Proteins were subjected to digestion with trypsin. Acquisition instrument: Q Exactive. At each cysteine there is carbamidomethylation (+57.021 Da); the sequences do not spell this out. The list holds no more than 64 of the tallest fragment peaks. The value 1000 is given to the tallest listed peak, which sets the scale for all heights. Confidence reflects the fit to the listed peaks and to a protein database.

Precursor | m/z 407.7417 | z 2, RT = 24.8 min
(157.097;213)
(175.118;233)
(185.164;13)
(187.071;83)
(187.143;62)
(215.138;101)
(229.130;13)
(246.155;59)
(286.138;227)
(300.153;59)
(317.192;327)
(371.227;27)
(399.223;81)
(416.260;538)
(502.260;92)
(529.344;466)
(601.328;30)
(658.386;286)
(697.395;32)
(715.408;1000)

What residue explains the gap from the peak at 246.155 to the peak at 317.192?
Peak-to-peak difference 71.037; matches alanine (A), residue mass 71.037.

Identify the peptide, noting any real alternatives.
VGELVAAR
Probability: 0.99
Other contenders: none found

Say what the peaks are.
ion	m/z
b2	157.097
y1	175.118
GE internal	187.071
y2-NH3	229.130
y2	246.155
b3	286.138
GEL internal	300.153
y3	317.192
a4	371.227
b4	399.223
y4	416.260
y5	529.344
y6	658.386
y7-H2O	697.395
y7	715.408

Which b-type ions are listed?
b2, b3 and b4.

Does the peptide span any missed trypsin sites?
Missed sites: 0.

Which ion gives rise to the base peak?
m/z 715.408, ion y7, the last 7 residues (GELVAAR), charge 1+.